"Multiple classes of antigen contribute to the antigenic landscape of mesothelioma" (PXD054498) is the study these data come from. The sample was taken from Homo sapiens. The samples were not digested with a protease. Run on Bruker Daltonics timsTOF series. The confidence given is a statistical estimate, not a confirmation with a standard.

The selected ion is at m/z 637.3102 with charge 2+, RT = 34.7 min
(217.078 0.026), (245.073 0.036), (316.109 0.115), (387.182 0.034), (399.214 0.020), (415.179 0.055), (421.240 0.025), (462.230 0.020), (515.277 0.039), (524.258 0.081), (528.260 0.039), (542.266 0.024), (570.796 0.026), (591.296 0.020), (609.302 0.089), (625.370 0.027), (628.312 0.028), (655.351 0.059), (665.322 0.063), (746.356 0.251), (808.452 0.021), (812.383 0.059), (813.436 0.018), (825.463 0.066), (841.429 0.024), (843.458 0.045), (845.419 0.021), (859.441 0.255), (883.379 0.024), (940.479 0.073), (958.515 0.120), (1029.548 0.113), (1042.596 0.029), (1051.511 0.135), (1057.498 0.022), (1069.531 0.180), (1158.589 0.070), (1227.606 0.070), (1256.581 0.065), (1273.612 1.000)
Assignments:
mz,ion
217.078,a2+
245.073,b2+
316.109,b3+
387.182,a4+
415.179,b4+
462.230,y3+
515.277,y8++
528.260,b5+
542.266,int HFKE
570.796,y9-H2O++
591.296,y4-H2O+
609.302,y4+
628.312,precursor-H2O++
665.322,b6+
746.356,y5+
812.383,b7+
841.429,y6-H2O+
859.441,y6+
940.479,b8+
958.515,y7+
1029.548,y8+
1051.511,b9-H2O+
1069.531,b9+
1158.589,y9+
1273.612,precursor+
Proposed peptide: DEAVLHFKEW - 99%
Monoisotopic mass: 1272.6139 Da
Mass error: -6.3 ppm
Cleavages seen: 9 of 9
Source protein: Phosphoinositide 3-kinase adapter protein 1 (PIK3AP1, Q6ZUJ8)
Residues: 623-632
Protein's organism: Homo sapiens
Measured neutral mass: 1272.606 Da
Order not shown by the fragments: none